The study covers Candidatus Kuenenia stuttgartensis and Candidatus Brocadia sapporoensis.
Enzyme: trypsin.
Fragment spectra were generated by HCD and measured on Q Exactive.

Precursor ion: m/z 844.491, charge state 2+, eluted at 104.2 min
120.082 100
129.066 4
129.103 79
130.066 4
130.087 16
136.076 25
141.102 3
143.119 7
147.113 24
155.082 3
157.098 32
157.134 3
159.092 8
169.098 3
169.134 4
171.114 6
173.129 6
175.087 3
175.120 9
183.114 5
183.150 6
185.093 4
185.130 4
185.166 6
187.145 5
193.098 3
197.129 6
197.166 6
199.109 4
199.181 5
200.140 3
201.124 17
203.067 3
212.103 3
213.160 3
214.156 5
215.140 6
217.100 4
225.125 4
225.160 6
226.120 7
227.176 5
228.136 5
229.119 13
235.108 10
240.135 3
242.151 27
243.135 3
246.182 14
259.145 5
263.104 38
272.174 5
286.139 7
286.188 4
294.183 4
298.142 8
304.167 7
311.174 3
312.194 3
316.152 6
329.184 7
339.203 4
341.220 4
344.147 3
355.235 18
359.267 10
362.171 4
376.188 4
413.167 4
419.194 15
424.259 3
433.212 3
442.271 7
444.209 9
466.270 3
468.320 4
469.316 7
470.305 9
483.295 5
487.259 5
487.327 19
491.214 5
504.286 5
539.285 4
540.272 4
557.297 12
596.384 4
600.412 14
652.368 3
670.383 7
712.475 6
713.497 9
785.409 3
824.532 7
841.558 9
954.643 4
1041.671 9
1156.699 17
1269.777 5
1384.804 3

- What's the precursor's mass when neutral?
  With 1.00728 as the proton mass, (m/z − 1.00728) × 2 = 1686.967 Da.

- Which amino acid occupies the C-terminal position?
  Lysine (K).

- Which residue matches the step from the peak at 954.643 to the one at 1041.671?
  The gap amounts to 87.028; the matching residue is serine (S) at residue mass 87.032.

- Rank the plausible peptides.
  GVFDIDSIQLIQIVK
ID confidence: 99%

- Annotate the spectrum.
  147.113: y1, 246.182: y2, 359.267: y3, 487.327: y4, 600.412: y5, 713.497: y6, 841.558: y7, 954.643: y8, 1041.671: y9, 1156.699: y10, 1269.777: y11, 1384.804: y12, 157.098: b2, 304.167: b3, 419.194: b4, 130.087: y1-NH3, 470.305: y4-NH3, 824.532: y7-NH3, 469.316: y8-NH3 2+, 129.103: a2, 173.129: internal SI-CO, 183.114: internal SI-H2O, 185.166: internal IV-CO, 199.181: internal LI-CO, 201.124: internal SI, 203.067: internal DS, 213.160: internal IV, 214.156: internal IQ-CO, 227.176: internal LI, 229.119: internal DI, 235.108: internal FD-CO, 242.151: internal IQ, 263.104: internal FD, 298.142: internal IDS-H2O, 311.174: internal SIQ-H2O, 316.152: internal IDS, 329.184: internal SIQ, 341.220: internal QIV, 344.147: internal DID, 355.235: internal IQL, 362.171: internal VFD, 376.188: internal FDI, 442.271: internal SIQL, 444.209: internal DSIQ, 468.320: internal IQLI, 483.295: internal QLIQ, 491.214: internal FDID, 120.082: immonium F